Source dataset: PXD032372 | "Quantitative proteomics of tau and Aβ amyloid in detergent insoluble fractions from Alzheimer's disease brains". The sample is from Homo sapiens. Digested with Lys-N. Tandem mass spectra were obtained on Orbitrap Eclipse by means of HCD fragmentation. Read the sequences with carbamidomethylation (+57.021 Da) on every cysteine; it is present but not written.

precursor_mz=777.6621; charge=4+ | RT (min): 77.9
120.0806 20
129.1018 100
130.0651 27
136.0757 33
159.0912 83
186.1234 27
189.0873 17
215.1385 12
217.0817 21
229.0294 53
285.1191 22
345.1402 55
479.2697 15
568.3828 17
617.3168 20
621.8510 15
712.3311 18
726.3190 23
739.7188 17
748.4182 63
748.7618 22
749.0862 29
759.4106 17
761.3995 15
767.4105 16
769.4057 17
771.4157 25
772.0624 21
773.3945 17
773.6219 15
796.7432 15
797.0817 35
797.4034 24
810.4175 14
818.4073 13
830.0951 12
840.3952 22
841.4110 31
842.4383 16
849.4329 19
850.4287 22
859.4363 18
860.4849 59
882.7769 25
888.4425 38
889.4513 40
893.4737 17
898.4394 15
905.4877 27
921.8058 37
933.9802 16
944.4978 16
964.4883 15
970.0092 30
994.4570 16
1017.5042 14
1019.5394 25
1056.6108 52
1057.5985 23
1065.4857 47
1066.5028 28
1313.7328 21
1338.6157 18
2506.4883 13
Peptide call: unknown